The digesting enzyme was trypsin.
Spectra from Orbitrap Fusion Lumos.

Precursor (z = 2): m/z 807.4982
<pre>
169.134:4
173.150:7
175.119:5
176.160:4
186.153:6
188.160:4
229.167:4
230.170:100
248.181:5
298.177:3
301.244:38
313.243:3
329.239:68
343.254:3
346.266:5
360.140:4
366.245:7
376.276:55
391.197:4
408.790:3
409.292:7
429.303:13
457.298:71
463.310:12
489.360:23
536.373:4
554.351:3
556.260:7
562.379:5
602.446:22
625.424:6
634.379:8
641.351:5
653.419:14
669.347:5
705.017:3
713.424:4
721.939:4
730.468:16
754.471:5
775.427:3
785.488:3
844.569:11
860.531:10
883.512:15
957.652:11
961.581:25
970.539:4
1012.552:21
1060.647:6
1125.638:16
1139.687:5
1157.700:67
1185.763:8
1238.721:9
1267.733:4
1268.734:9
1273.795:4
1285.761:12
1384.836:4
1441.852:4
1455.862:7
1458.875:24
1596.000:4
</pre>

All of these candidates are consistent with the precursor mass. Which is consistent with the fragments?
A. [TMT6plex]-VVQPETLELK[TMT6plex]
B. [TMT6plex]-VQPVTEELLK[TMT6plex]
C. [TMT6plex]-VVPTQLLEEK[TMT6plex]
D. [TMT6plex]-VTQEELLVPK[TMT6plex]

Option: B; peptide: [TMT6plex]-VQPVTEELLK[TMT6plex]. How many b and y ions match? 9 for A, 17 for B, 6 for C and 4 for D.

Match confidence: 99%
Identified fragments: y1 at 376.276, y2 at 489.360, y3 at 602.446, y5 at 860.531, y6 at 961.581, y7 at 1060.647, y8 at 1157.700, y9 at 1285.761, b1 at 329.239, b2 at 457.298, b3 at 554.351, b4 at 653.419, b5 at 754.471, b6 at 883.512, b7 at 1012.552, b8 at 1125.638, b9 at 1238.721, y8-H2O at 1139.687, y9-NH3 at 1268.734, y9-H2O++ at 634.379, a1 at 301.244, a2 at 429.303, a4 at 625.424, internal PVT at 298.177, internal TEE at 360.140, internal PVTEE at 556.260, internal PVTEEL at 669.347, intact tag at 230.170